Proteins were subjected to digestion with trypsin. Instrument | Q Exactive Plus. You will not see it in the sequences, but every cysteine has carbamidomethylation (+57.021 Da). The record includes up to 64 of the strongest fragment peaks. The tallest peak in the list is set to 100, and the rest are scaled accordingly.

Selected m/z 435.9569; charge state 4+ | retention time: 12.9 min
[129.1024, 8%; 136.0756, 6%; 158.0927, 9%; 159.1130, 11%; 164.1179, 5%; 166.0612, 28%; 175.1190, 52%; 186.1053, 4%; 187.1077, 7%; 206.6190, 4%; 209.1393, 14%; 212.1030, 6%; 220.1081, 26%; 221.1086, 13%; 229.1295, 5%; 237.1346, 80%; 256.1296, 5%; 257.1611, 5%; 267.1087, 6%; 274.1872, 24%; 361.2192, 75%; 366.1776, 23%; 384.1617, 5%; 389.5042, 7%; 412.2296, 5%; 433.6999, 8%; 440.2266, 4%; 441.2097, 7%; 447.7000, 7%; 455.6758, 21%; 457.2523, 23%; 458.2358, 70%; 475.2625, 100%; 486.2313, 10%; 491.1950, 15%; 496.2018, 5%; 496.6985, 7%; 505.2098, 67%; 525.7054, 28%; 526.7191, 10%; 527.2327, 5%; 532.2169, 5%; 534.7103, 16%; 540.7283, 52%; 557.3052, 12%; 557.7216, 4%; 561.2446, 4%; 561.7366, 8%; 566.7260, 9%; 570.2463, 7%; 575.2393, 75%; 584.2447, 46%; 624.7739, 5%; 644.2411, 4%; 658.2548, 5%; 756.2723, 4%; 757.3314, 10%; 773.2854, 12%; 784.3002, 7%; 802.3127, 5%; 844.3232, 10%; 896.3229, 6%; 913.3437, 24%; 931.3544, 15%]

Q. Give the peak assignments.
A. 175.12 -> y1 +R | 274.19 -> y2 +V | 361.22 -> y3 +S | 475.26 -> y4 +N | 237.13 -> b2 +VH | 366.18 -> b3 +E | 757.33 -> b6 +YNN | 447.70 -> b7^2 +H | 505.21 -> b8^2 +D | 540.73 -> b9^2 +A | 584.24 -> b10^2 +S | 158.09 -> y1-NH3 | 257.16 -> y2-NH3 | 457.25 -> y4-H2O | 458.24 -> y4-NH3 | 229.13 -> y4-H2O^2 | 557.31 -> y5-NH3 | 496.20 -> b8-H2O^2 | 496.70 -> b8-NH3^2 | 532.22 -> b9-NH3^2 | 575.24 -> b10-H2O^2 | 624.77 -> b11-H2O^2 | 209.14 -> a2 | 159.11 -> int SV-CO | 187.11 -> int SV | 267.11 -> int HE | 136.08 -> Imm-Y

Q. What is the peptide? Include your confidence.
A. {"VHEYNNHDASVNSVR": "confident"}

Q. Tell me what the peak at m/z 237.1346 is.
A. mz=237.1346; ion=b2; description=the first 2 residues (VH), charge 1+

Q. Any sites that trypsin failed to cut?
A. Zero.

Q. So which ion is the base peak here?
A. Ion: y4. m/z: 475.2625. Corresponds to the last 4 residues (NSVR), charge 1+.